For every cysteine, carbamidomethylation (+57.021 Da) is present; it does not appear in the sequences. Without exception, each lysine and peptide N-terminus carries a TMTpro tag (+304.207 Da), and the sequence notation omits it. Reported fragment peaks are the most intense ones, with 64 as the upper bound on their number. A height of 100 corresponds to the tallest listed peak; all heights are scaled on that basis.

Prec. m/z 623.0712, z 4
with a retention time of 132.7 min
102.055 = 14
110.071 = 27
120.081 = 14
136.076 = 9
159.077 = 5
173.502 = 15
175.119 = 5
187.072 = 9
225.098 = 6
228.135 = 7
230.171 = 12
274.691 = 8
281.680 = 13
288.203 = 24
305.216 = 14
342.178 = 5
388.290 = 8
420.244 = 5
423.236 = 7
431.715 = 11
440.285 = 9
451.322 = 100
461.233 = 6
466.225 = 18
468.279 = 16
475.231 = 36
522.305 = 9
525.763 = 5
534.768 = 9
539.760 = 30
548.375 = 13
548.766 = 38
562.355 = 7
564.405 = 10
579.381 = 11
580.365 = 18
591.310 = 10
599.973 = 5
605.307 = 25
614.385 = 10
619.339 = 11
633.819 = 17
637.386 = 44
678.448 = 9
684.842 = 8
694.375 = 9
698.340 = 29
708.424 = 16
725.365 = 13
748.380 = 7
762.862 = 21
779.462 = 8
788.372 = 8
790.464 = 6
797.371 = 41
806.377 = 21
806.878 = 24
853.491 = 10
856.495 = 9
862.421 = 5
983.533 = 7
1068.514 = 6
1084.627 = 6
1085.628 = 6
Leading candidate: YPCHSFIGEESVAAGEK (99%)
Modified residues: only the fixed ones | Molecular formula: C98[13C]14H171N23[15N]4O34S | Monoisotopic mass: 2488.2554 Da | Error: +0.1 ppm | Intensity explained: 70% | Bonds covered: 15 of 16 | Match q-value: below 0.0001 | Protein: Inositol monophosphatase 1 (Impa1, O55023) | Location: 62-78 | Neutral mass: 2488.256 Da
Ions assigned:
451.32  y1
637.39  y3
797.37  b11-H2O²⁺
548.77  b6²⁺
475.23  b5²⁺
539.76  b6-H2O²⁺
698.34  b9²⁺
110.07  immonium H
605.31  b7²⁺
806.88  b11²⁺ isotope
762.86  b10²⁺
806.38  b11²⁺
466.23  b5-H2O²⁺
580.37  y2
633.82  b8²⁺
708.42  y4
468.28  b1
120.08  immonium F
305.22  cleaved tag
102.06  immonium E
281.68  y2-H2O²⁺
725.37  b3
431.72  b4²⁺
187.07  internal GE
136.08  immonium Y
440.29  a1
779.46  y5
562.36  y2-H2O
225.10  internal HS
862.42  b4
159.08  internal GE-CO

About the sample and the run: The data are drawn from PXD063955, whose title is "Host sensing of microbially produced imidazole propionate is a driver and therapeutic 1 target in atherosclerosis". This one is from Mus musculus. Enzymatic digestion was performed using trypsin. Instrument used: Orbitrap Fusion. Fragmentation used: HCD.